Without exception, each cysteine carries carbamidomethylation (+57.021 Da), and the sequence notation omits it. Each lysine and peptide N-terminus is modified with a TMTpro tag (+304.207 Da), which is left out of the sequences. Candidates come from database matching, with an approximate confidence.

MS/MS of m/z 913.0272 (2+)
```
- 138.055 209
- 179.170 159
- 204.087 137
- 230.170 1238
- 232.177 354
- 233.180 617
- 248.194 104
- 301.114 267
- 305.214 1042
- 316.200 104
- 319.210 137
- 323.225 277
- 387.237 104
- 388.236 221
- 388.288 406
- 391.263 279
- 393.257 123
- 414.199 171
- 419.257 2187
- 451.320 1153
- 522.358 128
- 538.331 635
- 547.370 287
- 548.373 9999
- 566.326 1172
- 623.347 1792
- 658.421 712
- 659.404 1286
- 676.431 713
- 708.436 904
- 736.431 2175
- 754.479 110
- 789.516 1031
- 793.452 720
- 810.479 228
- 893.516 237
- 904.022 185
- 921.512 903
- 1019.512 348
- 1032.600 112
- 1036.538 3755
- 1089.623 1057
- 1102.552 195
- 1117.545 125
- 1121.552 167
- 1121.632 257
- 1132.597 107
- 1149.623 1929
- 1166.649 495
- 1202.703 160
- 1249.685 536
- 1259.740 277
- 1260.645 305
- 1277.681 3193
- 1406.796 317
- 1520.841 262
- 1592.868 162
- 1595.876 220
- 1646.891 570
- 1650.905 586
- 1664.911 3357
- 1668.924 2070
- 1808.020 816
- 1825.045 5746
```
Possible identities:
1. NFGIGQDIQPK (0.99)
Modifications: only the fixed ones
Molecular formula: C70[13C]14H135N17[15N]4O23
Error: +0.4 ppm
Matched intensity: 76%
Protein match: 60S ribosomal protein L7a (RPL7A, A0A9F3VZU9)
Location: 45-55
Annotation:
```
- 138.055 209 ?
- 179.170 159 ?
- 204.087 137 ?
- 230.170 1238 ?
- 232.177 354 ?
- 233.180 617 ?
- 248.194 104 ?
- 301.114 267 internal GQD
- 305.214 1042 cleaved tag
- 316.200 104 ?
- 319.210 137 ?
- 323.225 277 ?
- 387.237 104 ?
- 388.236 221 ?
- 388.288 406 ?
- 391.263 279 a1
- 393.257 123 ?
- 414.199 171 internal IGQD
- 419.257 2187 b1
- 451.320 1153 y1
- 522.358 128 ?
- 538.331 635 a2
- 547.370 287 ?
- 548.373 9999 y2
- 566.326 1172 b2
- 623.347 1792 b3
- 658.421 712 y3-18
- 659.404 1286 y3-17
- 676.431 713 y3
- 708.436 904 a4
- 736.431 2175 b4
- 754.479 110 ?
- 789.516 1031 y4
- 793.452 720 b5
- 810.479 228 ?
- 893.516 237 a6
- 904.022 185 p-18^2
- 921.512 903 b6
- 1019.512 348 b7-17
- 1032.600 112 y6
- 1036.538 3755 b7
- 1089.623 1057 y7
- 1102.552 195 ?
- 1117.545 125 ?
- 1121.552 167 ?
- 1121.632 257 a8
- 1132.597 107 b8-17
- 1149.623 1929 b8
- 1166.649 495 ?
- 1202.703 160 y8
- 1249.685 536 a9
- 1259.740 277 ?
- 1260.645 305 b9-17
- 1277.681 3193 b9
- 1406.796 317 y10
- 1520.841 262 ?
- 1592.868 162 ?
- 1595.876 220 ?
- 1646.891 570 ?
- 1650.905 586 ?
- 1664.911 3357 ?
- 1668.924 2070 ?
- 1808.020 816 ?
- 1825.045 5746 p
```

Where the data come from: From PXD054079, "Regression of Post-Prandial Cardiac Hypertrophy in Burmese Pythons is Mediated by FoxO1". The sample derives from Python bivittatus. Recorded for this sample: material: heart ventricle tissue; mixed: pooled feeding timepoints (TMT multiplex). Proteolytic enzyme: trypsin. Instrument: Q Exactive HF-X. Multiply charged fragments may be listed at their singly charged m/z, since the data were charge-deconvoluted.